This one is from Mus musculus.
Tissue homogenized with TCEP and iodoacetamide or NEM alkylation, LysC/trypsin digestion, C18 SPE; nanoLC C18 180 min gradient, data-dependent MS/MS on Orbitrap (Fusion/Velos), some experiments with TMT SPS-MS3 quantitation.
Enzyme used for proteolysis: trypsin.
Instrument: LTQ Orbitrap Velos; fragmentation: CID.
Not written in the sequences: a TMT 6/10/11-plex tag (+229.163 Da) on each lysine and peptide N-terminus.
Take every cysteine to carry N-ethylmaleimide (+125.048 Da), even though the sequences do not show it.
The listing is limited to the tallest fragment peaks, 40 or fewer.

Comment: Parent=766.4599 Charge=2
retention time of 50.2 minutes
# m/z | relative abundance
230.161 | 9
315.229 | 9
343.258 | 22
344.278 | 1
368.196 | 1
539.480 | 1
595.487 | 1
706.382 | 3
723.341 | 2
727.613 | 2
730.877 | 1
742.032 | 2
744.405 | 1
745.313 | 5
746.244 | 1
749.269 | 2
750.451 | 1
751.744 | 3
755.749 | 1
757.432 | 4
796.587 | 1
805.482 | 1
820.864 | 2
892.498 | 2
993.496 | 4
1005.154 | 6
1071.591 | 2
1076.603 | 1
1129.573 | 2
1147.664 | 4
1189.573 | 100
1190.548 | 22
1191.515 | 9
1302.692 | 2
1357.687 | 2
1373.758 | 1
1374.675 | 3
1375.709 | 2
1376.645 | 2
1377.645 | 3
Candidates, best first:
  IPVTSVYSAPLR, 0.99
Molecular formula: C68[13C]4H119N16[15N]O19; Monoisotopic mass: 1530.8973 Da; Mass error: +5.2 ppm; Explained intensity: 15%; Protein's organism: Mus musculus; Order not shown by the fragments: P2-T4, Y7-S8, P10-R12
Peaks accounted for: {"y6": 706.382, "y7": 805.482, "y8": 892.498, "b1": 343.258, "b8": 1076.603, "b9": 1147.664, "p-H2O²⁺": 757.432}